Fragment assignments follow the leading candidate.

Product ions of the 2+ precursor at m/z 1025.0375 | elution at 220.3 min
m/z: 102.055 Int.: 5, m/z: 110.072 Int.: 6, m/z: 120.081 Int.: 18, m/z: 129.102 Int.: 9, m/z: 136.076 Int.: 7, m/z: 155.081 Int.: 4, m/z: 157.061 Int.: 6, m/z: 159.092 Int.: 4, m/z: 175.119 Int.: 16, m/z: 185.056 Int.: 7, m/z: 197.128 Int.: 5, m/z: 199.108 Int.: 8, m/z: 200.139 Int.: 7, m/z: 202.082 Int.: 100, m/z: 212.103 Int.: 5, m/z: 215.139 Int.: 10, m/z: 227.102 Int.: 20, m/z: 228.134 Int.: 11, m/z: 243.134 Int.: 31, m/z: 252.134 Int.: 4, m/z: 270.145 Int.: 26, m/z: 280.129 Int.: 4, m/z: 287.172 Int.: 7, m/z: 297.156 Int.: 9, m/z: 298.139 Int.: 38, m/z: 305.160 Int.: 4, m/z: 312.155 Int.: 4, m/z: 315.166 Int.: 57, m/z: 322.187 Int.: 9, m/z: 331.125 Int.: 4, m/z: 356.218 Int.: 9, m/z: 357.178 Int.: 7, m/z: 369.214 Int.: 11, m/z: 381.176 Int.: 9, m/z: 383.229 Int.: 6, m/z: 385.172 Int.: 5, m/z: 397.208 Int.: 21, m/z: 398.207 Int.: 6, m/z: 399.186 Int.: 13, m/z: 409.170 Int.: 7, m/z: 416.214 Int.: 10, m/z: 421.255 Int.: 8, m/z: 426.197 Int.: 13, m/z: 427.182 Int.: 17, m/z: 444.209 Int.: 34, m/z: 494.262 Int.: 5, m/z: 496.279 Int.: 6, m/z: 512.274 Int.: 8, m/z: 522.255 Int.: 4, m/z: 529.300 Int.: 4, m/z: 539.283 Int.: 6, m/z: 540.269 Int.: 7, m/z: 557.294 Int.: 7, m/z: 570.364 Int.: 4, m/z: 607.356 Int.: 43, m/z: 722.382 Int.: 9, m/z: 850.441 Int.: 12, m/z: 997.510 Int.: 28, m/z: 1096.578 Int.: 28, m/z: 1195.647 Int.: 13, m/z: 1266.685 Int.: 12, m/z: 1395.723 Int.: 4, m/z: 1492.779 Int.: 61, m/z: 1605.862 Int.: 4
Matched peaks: y1 +R 175.119; y2 +F 322.187; y3 +V 421.255; y5 +SV 607.356; y6 +D 722.382; y7 +Q 850.441; y8 +F 997.510; y9 +V 1096.578; y10 +V 1195.647; y11 +A 1266.685; y12 +E 1395.723; y13 +P 1492.779; y14 +L 1605.862; b2 +SN 202.082; b3 +L 315.166; b4 +E 444.209; b5 +L 557.294; y2-NH3 305.160; b2-NH3 185.056; b3-H2O 297.156; b3-NH3 298.139; b4-H2O 426.197; b4-NH3 427.182; b5-H2O 539.283; b5-NH3 540.269; a3 287.172; a4 416.214; a5 529.300; int PE-CO 199.108; int NL-CO 200.139; int LE-CO 215.139; int PE 227.102; int NL 228.134; int LE 243.134; int QDS 331.125; int LEL 356.218; int NLE 357.178; int PEAV 397.208; int PEAVV 496.279; Imm-E 102.055; Imm-F 120.081
Candidate: SNLELPEAVVFQDSVVFR
P(correct): 0.99
Modified residues: none
Formula: C93H145N23O29
Precursor error: +1.3 ppm
Backbone bonds with an ion: 15 of 17
From protein: Protein-arginine deiminase type-4 (PADI4, Q9UM07)
Species: Homo sapiens
Neutral mass: 2048.060 Da
Residues whose order the peaks leave open: S1-N2, S14-V15

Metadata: Species of origin: Homo sapiens. Experimental condition: material: peripheral blood mononuclear cells; treatment: inflammatory stimulation plus dexamethasone; extract: cytoplasmic proteins. Peptide fragmentation: HCD.